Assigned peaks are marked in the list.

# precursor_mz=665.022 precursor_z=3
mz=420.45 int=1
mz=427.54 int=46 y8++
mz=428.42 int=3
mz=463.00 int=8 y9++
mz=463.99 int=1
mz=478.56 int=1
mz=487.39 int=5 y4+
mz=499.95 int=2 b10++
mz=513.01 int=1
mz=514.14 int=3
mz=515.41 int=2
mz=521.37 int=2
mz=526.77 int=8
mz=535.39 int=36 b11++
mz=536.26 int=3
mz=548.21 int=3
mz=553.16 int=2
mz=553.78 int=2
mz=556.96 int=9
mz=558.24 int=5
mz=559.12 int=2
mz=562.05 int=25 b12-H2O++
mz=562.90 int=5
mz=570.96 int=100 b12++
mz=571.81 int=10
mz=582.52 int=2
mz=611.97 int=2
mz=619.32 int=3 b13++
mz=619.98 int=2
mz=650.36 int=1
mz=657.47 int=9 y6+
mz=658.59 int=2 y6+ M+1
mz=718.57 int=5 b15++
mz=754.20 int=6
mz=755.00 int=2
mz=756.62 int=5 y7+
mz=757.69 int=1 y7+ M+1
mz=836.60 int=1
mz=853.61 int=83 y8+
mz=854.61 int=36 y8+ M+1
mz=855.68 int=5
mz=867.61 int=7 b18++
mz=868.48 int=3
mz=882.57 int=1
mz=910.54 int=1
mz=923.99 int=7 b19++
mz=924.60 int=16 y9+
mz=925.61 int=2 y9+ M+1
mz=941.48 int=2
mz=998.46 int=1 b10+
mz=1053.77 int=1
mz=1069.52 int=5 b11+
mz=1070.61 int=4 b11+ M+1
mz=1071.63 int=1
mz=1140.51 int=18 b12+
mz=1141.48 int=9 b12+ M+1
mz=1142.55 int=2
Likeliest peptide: DDFGHAQLGGAAPVVANLIK
Confidence: 99%
Mods: none | Formula: C89H141N25O27 | Intensity explained: 82% | Backbone bonds with an ion: 9 of 19 | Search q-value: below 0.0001 | Residues the ladder does not order: D1-G10, N17-L18

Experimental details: The study covers Bathymodiolus thermophilus and Bathymodiolus azoricus. Experimental condition: material: gill tissue. Proteolytic enzyme: trypsin. Fragment masses are of low resolution, good to about 0.5 m/z.